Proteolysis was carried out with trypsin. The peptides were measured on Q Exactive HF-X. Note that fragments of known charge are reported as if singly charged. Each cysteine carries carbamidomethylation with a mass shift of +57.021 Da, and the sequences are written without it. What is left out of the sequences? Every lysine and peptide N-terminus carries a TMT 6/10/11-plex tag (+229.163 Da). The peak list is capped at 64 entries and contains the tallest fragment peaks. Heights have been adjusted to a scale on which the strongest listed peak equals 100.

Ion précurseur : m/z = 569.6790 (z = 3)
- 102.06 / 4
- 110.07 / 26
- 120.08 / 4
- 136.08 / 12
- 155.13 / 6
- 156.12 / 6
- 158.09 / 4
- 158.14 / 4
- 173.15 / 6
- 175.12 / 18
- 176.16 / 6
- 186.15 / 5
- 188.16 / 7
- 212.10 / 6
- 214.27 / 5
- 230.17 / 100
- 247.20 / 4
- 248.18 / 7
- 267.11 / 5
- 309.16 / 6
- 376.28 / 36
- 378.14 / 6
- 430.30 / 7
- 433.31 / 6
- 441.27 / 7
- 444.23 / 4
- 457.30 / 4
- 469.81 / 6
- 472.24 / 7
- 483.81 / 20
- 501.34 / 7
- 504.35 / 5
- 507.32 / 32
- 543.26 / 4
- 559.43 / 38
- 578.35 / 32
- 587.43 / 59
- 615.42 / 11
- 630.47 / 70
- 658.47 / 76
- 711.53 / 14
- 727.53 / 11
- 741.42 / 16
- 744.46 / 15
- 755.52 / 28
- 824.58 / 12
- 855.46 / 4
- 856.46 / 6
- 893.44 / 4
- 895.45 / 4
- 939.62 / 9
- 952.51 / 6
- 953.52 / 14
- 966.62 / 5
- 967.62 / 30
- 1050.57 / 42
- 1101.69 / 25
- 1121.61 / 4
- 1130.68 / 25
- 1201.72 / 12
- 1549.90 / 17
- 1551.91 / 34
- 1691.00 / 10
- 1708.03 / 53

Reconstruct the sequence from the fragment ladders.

The 3+ precursor ion, m/z 569.6790, has neutral mass 1706.015 Da.

y ladder, read from the C-terminal end, beginning with water plus a proton (19.018):
y1 376.28: +357.26 = K(+229.16)
y2 507.32: +131.04 = M
y3 578.35: +71.03 = A
y4 741.42: +163.07 = Y
y5 855.46: +114.04 = N
y6 952.51: +97.05 = P
Mass difference, last y ion to MH+: 754.51 = a gap, left open

b series, read from the N-terminus, beginning at a proton (1.007):
b1 587.43: +586.42 = K(+229.16) with the terminal +229.16
b2 658.47: +71.04 = A
b3 755.52: +97.05 = P
b5 966.62: +211.10 = maybe N + P; order not shown

The matching peptide is KAPPNYAMK; 1706.016 Da is its calculated mass.

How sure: firm, 99%
Peak labels: cleaved tag at 230.17; b2 at 658.47; a2 at 630.47; b1 at 587.43; a1 at 559.43; y1 at 376.28; y3 at 578.35; y2 at 507.32; b3 at 755.52; b5²⁺ at 483.81; y4 at 741.42; Y immonium at 136.08; a3 at 727.53; y6 at 952.51; PN internal at 212.10; PPN internal at 309.16; b5 at 966.62; PPNYA internal at 543.26; y5 at 855.46